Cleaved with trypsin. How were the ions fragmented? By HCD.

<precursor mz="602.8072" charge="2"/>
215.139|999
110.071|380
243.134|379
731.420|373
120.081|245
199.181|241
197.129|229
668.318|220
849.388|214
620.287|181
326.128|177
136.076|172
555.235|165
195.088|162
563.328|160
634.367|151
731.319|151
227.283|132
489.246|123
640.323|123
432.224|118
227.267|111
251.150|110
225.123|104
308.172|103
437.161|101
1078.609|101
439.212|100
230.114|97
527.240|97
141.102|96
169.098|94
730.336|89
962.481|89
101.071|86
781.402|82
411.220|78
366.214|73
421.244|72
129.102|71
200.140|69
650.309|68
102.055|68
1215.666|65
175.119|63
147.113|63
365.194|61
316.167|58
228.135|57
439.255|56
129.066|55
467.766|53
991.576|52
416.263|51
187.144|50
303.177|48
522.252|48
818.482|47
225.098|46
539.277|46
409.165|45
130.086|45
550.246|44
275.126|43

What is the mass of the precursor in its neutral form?
From (m/z − 1.00728) × 2 we get 1203.600 Da.

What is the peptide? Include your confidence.
ELLTQMGHLY (confidence 0.99)

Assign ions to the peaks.
Imm-Q = 101.071, a1 = 102.055, Imm-H = 110.071, Imm-Y = 136.076, a2 = 215.139, b2-H2O = 225.123, b2 = 243.134, int GHL = 308.172, int MGH = 326.128, y3 = 432.224, int MGHL = 439.212, b4-H2O = 439.255, y4 = 489.246, y5 = 620.287, y6-NH3 = 731.319, y7 = 849.388, y8 = 962.481